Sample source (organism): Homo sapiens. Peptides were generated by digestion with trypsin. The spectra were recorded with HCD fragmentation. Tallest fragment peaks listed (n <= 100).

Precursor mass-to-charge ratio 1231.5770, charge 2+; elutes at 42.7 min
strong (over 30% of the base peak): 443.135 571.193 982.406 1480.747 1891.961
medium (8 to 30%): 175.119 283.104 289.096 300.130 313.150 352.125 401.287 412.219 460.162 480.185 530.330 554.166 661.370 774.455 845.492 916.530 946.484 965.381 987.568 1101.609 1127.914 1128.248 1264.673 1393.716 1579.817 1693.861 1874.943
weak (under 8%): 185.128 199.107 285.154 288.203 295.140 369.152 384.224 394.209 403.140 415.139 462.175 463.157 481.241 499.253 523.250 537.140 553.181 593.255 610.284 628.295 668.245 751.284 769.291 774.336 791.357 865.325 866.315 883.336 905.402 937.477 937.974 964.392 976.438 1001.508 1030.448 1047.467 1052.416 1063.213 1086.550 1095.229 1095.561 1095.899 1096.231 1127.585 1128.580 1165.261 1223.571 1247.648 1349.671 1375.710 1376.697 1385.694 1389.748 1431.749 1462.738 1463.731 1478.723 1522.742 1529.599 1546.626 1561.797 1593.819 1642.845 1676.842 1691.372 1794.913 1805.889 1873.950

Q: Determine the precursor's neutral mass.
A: 2461.139 Da. Working: subtract the proton mass 1.00728 from the m/z, then multiply by 2.

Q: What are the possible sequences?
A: {"[Gln->pyro-Glu]-QGNC[Carbamidomethyl]QPTNVSEYNAAALMELLR": 0.99}

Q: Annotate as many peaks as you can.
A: 175.12 y1 | 288.20 y2 | 401.29 y3 | 530.33 y4 | 661.37 y5 | 774.46 y6 | 845.49 y7 | 916.53 y8 | 987.57 y9 | 1101.61 y10 | 1264.67 y11 | 1393.72 y12 | 1480.75 y13 | 1579.82 y14 | 1693.86 y15 | 1794.91 y16 | 1891.96 y17 | 946.48 y17²⁺ | 283.10 b3 | 443.14 b4 | 571.19 b5 | 668.25 b6 | 769.29 b7 | 883.34 b8 | 982.41 b9 | 1546.63 b14 | 1247.65 y11-NH3 | 1375.71 y12-H2O | 1376.70 y12-NH3 | 1462.74 y13-H2O | 1463.73 y13-NH3 | 1561.80 y14-H2O | 1676.84 y15-NH3 | 1873.95 y17-H2O | 1874.94 y17-NH3 | 937.48 y17-H2O²⁺ | 937.97 y17-NH3²⁺ | 1001.51 y18-H2O²⁺ | 553.18 b5-H2O | 554.17 b5-NH3 | 751.28 b7-H2O | 865.33 b8-H2O | 866.32 b8-NH3 | 964.39 b9-H2O | 965.38 b9-NH3 | 1052.42 b10-NH3 | 1529.60 b14-NH3 | 415.14 a4 | 185.13 int(AL) | 199.11 int(PT) | 289.10 int(C[Carbamidomethyl]Q) | 295.14 int(PTN-H2O) | 313.15 int(PTN) | 403.14 int(NC[Carbamidomethyl]Q) | 412.22 int(PTNV) | 460.16 int(GNC[Carbamidomethyl]Q) | 499.25 int(PTNVS) | 628.30 int(PTNVSE)

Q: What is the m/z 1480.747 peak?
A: Assignment for m/z 1480.747: y13, i.e. the last 13 residues (SEYNAAALMELLR), charge 1+.

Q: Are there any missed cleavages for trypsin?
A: None were missed.

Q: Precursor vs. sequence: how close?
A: Expected m/z 1231.5756; deviation +1.2 ppm.